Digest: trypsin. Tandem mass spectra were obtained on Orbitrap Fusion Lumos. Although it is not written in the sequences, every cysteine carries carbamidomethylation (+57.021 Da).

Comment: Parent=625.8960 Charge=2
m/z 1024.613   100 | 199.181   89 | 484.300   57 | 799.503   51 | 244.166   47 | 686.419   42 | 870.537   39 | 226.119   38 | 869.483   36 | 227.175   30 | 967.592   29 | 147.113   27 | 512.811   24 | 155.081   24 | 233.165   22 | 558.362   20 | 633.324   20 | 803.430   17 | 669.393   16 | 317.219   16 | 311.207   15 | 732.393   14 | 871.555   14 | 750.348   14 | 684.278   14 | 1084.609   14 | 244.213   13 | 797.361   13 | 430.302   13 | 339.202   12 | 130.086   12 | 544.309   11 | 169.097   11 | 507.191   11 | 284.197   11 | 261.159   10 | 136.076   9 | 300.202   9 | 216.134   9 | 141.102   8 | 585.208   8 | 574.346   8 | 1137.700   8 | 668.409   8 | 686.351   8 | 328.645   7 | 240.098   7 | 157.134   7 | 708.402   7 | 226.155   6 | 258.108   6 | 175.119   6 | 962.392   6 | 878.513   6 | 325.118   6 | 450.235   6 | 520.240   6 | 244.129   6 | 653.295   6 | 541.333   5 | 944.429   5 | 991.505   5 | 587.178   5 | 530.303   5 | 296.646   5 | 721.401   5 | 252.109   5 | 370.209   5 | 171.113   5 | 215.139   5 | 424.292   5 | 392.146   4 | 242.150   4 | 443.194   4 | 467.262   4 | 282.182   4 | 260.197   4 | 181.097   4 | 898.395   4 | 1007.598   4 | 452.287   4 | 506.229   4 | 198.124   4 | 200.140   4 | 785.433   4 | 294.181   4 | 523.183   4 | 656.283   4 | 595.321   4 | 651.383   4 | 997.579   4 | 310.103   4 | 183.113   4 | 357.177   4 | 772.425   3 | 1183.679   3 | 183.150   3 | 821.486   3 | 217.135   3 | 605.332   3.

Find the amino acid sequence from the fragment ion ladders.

At charge 2+, a precursor m/z of 625.8960 gives a neutral mass of 1249.777 Da.

The y series goes from the C-terminus, and its starting value is water plus a proton (19.018):
y1 147.113: +128.095 = K
y2 260.197: +113.084 = L/I
y3 317.219: +57.022 = G
y4 430.302: +113.083 = L/I
y5 558.362: +128.060 = Q
y6 686.419: +128.057 = Q
y7 799.503: +113.084 = L/I
y8 870.537: +71.034 = A
y9 967.592: +97.055 = P
y10 1024.613: +57.021 = G
y11 1137.700: +113.087 = L/I
Spacing between the final y ion and MH+: 113.08 = L/I

b ladder, read from the N-terminal end, beginning with a proton (1.007):
b2 227.175: +226.168 = possibly L/I + L/I
b3 284.197: +57.022 = G
b5 452.287: +168.090 = a gap consistent with A + P
b 821.486: +369.199 = residues not identified by this step

Calculated mass 1249.776 Da; matched peptide LLGPALQQLGLK. Telling L from I takes more than these masses.

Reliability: 0.99
Labelled peaks: [(147.113, "y1"), (260.197, "y2"), (317.219, "y3"), (430.302, "y4"), (558.362, "y5"), (686.419, "y6"), (799.503, "y7"), (870.537, "y8"), (967.592, "y9"), (484.300, "y9^2"), (1024.613, "y10"), (512.811, "y10^2"), (1137.700, "y11"), (227.175, "b2"), (284.197, "b3"), (452.287, "b5"), (821.486, "b8"), (130.086, "y1-17"), (541.333, "y5-17"), (669.393, "y6-17"), (199.181, "a2"), (424.292, "a5"), (141.102, "PA-28 internal"), (155.081, "GP internal"), (169.097, "PA internal"), (171.113, "LG internal"), (226.119, "GPA internal"), (242.150, "LQ internal"), (282.182, "PAL internal"), (339.202, "LGPA internal"), (370.209, "LQQ internal"), (651.383, "PALQQL internal")]
Probable second peptide in the scan: HNEM[Oxidation]GVIFIEQVSKPLENLQR, charge 4, m/z 625.08; its peaks: y1 175.119, b2 252.109, y4 530.303, b5 585.208, b6 684.278, b7 797.361, y7 869.483, b8 944.429, y8 997.579, y9 1084.609, y10 1183.679